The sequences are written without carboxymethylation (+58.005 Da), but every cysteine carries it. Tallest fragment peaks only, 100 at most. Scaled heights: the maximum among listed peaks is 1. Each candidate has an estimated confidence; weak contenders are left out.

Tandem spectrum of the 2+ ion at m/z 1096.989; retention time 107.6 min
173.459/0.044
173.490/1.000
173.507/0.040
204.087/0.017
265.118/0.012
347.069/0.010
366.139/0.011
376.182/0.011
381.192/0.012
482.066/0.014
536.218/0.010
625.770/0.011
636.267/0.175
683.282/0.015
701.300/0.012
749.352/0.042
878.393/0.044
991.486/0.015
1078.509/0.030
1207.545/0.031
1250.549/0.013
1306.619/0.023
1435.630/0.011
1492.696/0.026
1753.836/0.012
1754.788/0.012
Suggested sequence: EYFGGFGEVESIELP[Oxidation]M[Oxidation]DNK
Certainty: 0.90
Mods: oxidation on P15 and oxidation on M16
Intensity explained: 27%
Bond coverage: 9 of 18
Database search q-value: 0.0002
Neutral mass: 2191.963 Da
Peaks accounted for:
  265.118 a_2
  376.182 y_3
  536.218 b_5-H2O
  636.267 y_5
  683.282 b_6-H2O
  701.300 b_6
  749.352 y_6
  878.393 y_7
  991.486 y_8
  1078.509 y_9
  1207.545 y_10
  1306.619 y_11
  1492.696 y_13

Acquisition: Sample source (organism): Sus scrofa. Sample details: material: small intestinal submucosa; treatment: decellularized (commercial). Digestion was done with trypsin. Spectrometer: Orbitrap Fusion.